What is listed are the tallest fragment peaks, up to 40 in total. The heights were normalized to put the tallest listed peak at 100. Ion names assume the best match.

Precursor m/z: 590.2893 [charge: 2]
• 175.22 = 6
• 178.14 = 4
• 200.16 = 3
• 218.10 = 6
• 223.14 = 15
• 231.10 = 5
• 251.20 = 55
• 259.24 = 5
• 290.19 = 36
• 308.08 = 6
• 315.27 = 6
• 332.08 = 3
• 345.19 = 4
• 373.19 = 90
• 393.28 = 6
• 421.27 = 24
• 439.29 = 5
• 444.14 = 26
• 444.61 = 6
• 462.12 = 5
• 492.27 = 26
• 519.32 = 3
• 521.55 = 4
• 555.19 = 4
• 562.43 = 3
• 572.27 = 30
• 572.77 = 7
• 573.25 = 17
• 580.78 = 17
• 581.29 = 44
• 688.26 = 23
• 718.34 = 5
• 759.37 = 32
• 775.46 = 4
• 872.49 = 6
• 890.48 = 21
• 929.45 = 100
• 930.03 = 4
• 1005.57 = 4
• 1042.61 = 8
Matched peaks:
  175.22 y1
  223.14 a2
  251.20 b2
  290.19 y2
  308.08 b3
  393.28 a4
  421.27 b4
  444.14 y4-H2O
  462.12 y4
  492.27 b5
  581.29 precursor-H2O++
  688.26 y6
  718.34 b7
  759.37 y7
  775.46 b8
  890.48 b9
  929.45 y9
  1005.57 b10
  1042.61 y10
Ranking:
  HLGIAPEGDDR	firm, 99%
Modified residues: none | Chemical formula: C49H78N16O18 | Explained intensity: 66% | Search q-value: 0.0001 | Protein match: Transketolase-like pyrimidine-binding domain-containing protein (AB1Y20_007829, A0AB34ISY3) | Measured neutral mass: 1178.564 Da

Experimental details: In terms of species, the sample is from Prymnesium parvum. Sample conditions: strain: 12B1; material: lyophilized cell pellet; extract: tryptic peptides (urea/SDS lysate). The peptides result from digestion with trypsin. Recorded with CID fragmentation (instrument: Orbitrap Fusion). Fragment tolerance: 0.5 m/z.